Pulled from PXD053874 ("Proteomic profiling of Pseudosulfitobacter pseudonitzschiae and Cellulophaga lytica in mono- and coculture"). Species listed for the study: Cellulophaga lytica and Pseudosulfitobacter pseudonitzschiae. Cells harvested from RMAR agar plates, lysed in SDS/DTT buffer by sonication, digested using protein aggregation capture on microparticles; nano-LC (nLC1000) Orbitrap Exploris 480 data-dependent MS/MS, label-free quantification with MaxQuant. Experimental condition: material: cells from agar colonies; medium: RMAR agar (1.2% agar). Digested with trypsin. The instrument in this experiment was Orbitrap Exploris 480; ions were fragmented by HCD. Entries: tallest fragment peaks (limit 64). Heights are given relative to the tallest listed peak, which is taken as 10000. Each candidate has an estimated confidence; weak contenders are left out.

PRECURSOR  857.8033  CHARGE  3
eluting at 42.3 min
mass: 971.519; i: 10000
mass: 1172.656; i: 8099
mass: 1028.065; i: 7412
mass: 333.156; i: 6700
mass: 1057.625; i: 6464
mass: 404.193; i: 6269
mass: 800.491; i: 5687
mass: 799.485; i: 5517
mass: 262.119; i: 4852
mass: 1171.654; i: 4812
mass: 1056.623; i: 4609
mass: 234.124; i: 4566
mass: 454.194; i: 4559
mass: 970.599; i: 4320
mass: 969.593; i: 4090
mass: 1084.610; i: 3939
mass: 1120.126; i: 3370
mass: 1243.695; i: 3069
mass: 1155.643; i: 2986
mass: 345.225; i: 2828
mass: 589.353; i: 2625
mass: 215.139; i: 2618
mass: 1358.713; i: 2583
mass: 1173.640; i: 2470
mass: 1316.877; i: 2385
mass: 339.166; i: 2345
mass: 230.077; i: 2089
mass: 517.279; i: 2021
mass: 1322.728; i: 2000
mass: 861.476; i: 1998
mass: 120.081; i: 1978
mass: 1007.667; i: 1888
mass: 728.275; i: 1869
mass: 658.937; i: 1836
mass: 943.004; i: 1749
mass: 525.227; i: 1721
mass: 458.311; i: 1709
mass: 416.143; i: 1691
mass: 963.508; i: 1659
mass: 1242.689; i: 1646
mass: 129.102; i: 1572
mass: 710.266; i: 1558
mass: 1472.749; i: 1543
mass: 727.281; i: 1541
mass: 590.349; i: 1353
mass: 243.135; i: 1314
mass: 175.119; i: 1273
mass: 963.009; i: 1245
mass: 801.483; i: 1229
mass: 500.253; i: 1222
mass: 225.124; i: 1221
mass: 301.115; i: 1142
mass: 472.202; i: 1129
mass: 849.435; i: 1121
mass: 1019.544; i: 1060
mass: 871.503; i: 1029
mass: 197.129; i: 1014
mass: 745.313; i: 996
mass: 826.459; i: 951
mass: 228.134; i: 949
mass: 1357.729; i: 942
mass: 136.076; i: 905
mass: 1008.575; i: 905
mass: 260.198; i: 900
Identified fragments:
260.198,y2
1008.575,y8
1322.728,y11
861.476,y15^2+
943.004,y16^2+
971.519,y17^2+
1028.065,y18^2+
1084.610,y19^2+
1120.126,y20^2+
1155.643,y21^2+
262.119,b2
333.156,b3
404.193,b4
517.279,b5
129.102,y1-18
963.009,y17-17^2+
1019.544,y18-17^2+
500.253,b5-17
234.124,a2
120.081,imm(F)
136.076,imm(Y)
963.508,y17-17^2+ iso1
Peptide matches:
* NFAAILGYANTLSNLKEYKEALK (90%)
Mods: none
Chemical formula: C118H187N29O35
Error: +5.3 ppm
Explained intensity: 40%
From protein: Tetratricopeptide TPR_2 repeat-containing protein (Celly_1234, F0RGN3)
Residues: 119-141
Species: Cellulophaga lytica
Neutral mass: 2570.388 Da
Probable second peptide in the scan: ELNDADSIGPIMLGLR/2 at m/z 857.44, with y1 175.119, b2 243.135, y3 345.225, y4 458.311, b4 472.202, y5 589.353, y7 799.485, y9 969.593, y10 1056.623, y11 1171.654, y12 1242.689